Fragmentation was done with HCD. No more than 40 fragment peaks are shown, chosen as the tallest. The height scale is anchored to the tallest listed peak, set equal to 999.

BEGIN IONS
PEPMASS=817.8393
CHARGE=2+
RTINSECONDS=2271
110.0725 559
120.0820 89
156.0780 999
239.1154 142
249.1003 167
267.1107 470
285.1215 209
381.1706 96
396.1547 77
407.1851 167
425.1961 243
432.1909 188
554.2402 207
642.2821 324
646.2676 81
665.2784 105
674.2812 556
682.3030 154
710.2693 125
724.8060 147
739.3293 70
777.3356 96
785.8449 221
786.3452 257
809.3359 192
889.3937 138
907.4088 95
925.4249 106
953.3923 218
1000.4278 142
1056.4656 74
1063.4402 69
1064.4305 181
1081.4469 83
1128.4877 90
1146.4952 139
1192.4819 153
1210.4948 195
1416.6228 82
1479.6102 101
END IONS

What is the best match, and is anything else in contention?
WTHEQGSVMM[+15.9949]FEH
Confidence: probable, 95%
Also possible: WTHEQGSVM[+15.9949]MFEH (unlikely, 5%)
Localization is not certain.

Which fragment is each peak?
156.0780 (y1) | 285.1215 (y2) | 432.1909 (y3) | 710.2693 (y5) | 809.3359 (y6) | 953.3923 (y8) | 1081.4469 (y9) | 1210.4948 (y10) | 674.2812 (y11²⁺) | 724.8060 (y12²⁺) | 425.1961 (b3) | 554.2402 (b4) | 682.3030 (b5) | 925.4249 (b8) | 1056.4656 (b9) | 1479.6102 (b12) | 267.1107 (y2-H2O) | 646.2676 (y5-CH4SO) | 889.3937 (y8-CH4SO) | 1063.4402 (y9-H2O) | 1064.4305 (y9-NH3) | 1146.4952 (y10-CH4SO) | 1192.4819 (y10-H2O) | 642.2821 (y11-CH4SO²⁺) | 407.1851 (b3-H2O) | 665.2784 (b5-NH3) | 907.4088 (b8-H2O) | 785.8449 (prec-CH4SO²⁺) | 239.1154 (internal-TH) | 110.0725 (H immonium) | 120.0820 (F immonium) | 786.3452 (prec-CH4SO²⁺ isotope)

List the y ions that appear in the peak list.
y1, y2, y3, y5, y6, y8, y9, y10, y11 and y12.